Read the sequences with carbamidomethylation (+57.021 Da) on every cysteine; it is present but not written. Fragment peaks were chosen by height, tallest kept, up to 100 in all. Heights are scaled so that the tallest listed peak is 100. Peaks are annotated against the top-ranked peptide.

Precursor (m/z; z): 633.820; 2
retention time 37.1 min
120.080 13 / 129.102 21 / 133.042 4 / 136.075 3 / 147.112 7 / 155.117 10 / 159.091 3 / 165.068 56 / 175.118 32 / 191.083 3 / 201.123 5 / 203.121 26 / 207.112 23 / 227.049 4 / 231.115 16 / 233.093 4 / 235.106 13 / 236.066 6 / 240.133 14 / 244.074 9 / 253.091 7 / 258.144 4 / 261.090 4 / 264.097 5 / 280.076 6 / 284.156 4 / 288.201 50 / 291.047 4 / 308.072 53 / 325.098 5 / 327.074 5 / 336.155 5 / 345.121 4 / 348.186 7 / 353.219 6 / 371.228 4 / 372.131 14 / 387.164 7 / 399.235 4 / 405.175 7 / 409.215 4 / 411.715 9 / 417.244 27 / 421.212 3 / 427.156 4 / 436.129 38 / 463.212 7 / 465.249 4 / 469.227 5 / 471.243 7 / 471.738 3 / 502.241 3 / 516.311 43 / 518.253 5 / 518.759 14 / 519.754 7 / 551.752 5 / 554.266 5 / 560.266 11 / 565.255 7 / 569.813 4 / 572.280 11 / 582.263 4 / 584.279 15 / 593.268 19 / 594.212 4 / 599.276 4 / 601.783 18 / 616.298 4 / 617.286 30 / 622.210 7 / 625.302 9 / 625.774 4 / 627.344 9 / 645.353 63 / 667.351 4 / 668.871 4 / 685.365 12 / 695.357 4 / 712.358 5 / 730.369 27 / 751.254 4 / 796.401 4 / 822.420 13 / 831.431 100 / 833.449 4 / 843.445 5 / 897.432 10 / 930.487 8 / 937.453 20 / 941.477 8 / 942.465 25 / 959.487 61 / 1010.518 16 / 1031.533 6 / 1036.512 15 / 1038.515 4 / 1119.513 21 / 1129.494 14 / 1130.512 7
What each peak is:
y1	175.118
y3	409.215
y4	572.280
y5	685.365
y6	822.420
y6^2	411.715
y7	937.453
y7^2	469.227
y8	1036.512
y8^2	518.759
y9^2	584.279
b2	231.115
b5	582.263
b6	695.357
b6^2	348.186
y4-H2O	554.266
y5-H2O	667.351
a2	203.121
prec-NH3^2	625.302
Imm-F	120.080
Imm-Y	136.075
Candidates:
1. VMVDHLYSFR - firm, 99%
Mods: none; Formula: C58H87N15O15S; Backbone bonds with an ion: 8 of 9; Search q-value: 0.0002; From protein: Cullin-associated NEDD8-dissociated protein 1 (cand-1, G5ED41); Residues: 179-188; Precursor neutral mass: 1265.625 Da

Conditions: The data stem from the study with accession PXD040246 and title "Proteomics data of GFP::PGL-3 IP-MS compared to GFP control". Sample from Caenorhabditis elegans. The sample: material: embryos; treatment: heat stress (26 °C); extract: GFP-Trap immunoprecipitation. The proteins had been digested by trypsin. The measurements used Orbitrap Exploris 480 as the mass spectrometer and HCD for fragmentation.